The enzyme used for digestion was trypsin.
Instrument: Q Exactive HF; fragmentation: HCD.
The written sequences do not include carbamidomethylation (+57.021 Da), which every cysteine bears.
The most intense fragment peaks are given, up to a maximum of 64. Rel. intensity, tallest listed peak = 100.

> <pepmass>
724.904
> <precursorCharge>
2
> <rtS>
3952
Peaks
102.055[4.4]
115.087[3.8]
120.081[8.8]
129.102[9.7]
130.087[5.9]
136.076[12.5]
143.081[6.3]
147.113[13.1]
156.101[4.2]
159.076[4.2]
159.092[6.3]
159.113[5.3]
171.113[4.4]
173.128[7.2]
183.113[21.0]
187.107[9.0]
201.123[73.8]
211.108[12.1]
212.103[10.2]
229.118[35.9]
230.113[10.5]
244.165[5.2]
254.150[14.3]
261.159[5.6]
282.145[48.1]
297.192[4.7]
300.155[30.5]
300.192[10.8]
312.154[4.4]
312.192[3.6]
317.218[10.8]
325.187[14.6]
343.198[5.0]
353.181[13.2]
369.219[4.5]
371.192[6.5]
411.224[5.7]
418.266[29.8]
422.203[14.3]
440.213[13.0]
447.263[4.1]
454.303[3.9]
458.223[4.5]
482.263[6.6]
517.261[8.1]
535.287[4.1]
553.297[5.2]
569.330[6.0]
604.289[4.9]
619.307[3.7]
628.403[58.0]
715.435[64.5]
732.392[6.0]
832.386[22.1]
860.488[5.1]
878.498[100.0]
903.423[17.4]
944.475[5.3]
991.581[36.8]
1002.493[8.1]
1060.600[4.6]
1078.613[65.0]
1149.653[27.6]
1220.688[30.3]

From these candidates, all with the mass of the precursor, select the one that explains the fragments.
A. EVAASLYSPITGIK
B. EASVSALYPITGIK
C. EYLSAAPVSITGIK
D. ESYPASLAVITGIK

A fits best. Looking at matched b and y ions, we get 14 for A, 4 for B, 3 for C and 3 for D.

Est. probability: 0.99
Ion assignments:
- 102.055: a1
- 115.087: internal AA-CO
- 129.102: y1-H2O
- 130.087: y1-NH3
- 136.076: imm Y
- 143.081: internal AA
- 147.113: y1
- 159.076: internal AS
- 171.113: internal VA
- 201.123: a2
- 211.108: b2-H2O
- 212.103: internal AAS-H2O
- 229.118: b2
- 230.113: internal AAS
- 282.145: b3-H2O
- 300.155: b3
- 300.192: y3-NH3
- 312.192: internal PIT
- 317.218: y3
- 343.198: a4
- 353.181: b4-H2O
- 371.192: b4
- 418.266: y4
- 440.213: b5-H2O
- 458.223: b5
- 553.297: b6-H2O
- 628.403: y6
- 715.435: y7
- 860.488: y8-H2O
- 878.498: y8
- 991.581: y9
- 1060.600: y10-H2O
- 1078.613: y10
- 1149.653: y11
- 1220.688: y12
Apparently also in the isolation window: SVLFVAPMSPDGTK, 2+, precursor 724.87. Ions: b2 187.107, b4 447.263, y5 517.261, y8 832.386, y9 903.423, y10 1002.493